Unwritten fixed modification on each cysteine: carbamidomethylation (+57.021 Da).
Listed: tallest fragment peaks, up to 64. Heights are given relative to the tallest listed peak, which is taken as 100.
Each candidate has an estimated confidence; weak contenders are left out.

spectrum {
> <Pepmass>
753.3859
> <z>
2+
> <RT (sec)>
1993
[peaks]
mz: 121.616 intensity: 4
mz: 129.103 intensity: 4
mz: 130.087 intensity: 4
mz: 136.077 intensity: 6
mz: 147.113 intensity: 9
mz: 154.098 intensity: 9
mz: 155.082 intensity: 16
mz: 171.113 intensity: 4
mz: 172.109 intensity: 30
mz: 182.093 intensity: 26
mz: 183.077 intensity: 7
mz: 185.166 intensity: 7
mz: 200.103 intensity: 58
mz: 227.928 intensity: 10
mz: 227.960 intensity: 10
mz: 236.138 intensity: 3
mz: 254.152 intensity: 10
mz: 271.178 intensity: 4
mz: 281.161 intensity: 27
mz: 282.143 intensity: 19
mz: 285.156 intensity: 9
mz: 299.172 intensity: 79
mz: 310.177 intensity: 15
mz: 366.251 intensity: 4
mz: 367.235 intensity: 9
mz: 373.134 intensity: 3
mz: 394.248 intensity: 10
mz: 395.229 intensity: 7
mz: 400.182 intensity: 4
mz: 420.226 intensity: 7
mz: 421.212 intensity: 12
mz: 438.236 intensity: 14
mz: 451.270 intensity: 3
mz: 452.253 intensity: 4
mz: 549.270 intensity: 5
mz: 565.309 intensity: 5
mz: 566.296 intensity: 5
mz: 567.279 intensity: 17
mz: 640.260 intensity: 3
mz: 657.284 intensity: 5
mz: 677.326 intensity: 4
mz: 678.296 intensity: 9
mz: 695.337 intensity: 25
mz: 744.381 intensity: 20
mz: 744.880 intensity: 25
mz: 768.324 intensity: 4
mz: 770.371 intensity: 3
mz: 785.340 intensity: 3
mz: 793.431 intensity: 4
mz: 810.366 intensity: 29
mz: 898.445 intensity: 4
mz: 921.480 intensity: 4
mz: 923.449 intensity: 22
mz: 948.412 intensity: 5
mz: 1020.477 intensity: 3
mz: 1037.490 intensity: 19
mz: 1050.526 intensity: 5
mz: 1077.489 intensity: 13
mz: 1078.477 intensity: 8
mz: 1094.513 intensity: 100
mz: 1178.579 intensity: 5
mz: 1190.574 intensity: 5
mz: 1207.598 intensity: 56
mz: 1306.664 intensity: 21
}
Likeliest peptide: QAVIGNLDQEQYK, very high, 99%
PTMs: none; Formula: C65H104N18O23; Backbone bonds with an ion: 11 of 12; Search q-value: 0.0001; From protein: Uncharacterized protein KIAA0513 homolog isoform X2 (Kiaa0513, G5BJF5); Location: 383-395; Measured neutral mass: 1504.757 Da
Identified fragments: 129.103 (y1-H2O), 130.087 (y1-NH3), 136.077 (Imm-Y), 147.113 (y1), 171.113 (AV internal), 172.109 (a2), 182.093 (b2-H2O), 183.077 (b2-NH3), 200.103 (b2), 271.178 (a3), 281.161 (b3-H2O), 282.143 (b3-NH3), 285.156 (IGN internal), 299.172 (b3), 310.177 (y2), 373.134 (DQE internal), 394.248 (b4-H2O), 395.229 (b4-NH3), 400.182 (GNLD internal), 420.226 (y3-H2O), 421.212 (y3-NH3), 438.236 (y3), 451.270 (b5-H2O), 452.253 (b5-NH3), 549.270 (y4-H2O), 565.309 (b6-H2O), 566.296 (b6-NH3), 567.279 (y4), 677.326 (y5-H2O), 695.337 (y5), 744.381 (prec-H2O++), 744.880 (prec-H2O++ isotope), 810.366 (y6), 921.480 (b9-H2O), 923.449 (y7), 1037.490 (y8), 1050.526 (b10-H2O), 1077.489 (y9-NH3), 1094.513 (y9), 1178.579 (b11-H2O), 1190.574 (y10-NH3), 1207.598 (y10), 1306.664 (y11)

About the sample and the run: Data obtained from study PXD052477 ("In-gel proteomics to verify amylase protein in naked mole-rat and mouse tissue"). Organisms in this study: Mus musculus and Heterocephalus glaber. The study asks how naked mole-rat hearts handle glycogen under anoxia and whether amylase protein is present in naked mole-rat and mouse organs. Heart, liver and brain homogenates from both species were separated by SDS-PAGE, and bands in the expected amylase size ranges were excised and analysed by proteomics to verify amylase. Sample conditions: extract: in-gel tryptic digest. The enzyme used for digestion was trypsin. Acquired on Orbitrap Exploris 480 with HCD.